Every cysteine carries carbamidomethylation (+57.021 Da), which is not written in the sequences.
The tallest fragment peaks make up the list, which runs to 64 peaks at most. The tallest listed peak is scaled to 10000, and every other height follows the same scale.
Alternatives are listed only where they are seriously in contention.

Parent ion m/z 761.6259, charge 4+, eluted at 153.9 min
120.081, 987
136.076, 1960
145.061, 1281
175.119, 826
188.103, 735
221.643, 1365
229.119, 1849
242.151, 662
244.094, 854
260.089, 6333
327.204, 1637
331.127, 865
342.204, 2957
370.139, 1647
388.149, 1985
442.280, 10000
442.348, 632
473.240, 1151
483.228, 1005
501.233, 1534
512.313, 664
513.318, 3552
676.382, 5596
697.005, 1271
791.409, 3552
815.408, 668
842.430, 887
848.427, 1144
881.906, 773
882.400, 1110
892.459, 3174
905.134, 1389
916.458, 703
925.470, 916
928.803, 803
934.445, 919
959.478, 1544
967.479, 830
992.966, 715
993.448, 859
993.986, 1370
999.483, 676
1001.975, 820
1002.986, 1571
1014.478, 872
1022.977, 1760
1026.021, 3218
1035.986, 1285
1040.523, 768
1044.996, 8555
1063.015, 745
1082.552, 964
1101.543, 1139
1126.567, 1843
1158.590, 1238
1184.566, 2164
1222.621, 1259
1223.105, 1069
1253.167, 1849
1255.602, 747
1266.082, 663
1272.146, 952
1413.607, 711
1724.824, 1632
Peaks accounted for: none made
Top hit: none found
Precursor neutral mass: 3042.474 Da

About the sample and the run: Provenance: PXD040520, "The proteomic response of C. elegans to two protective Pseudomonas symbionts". Species sampled: Caenorhabditis elegans. Sample conditions: material: whole body; genotype: wild type; treatment: Pseudomonas lurida MYb11; time: 12 h post L4 (young adult); medium: peptone-free medium plates. Peptides were generated by digestion with trypsin. Spectra were recorded on Orbitrap Fusion Lumos using HCD fragmentation.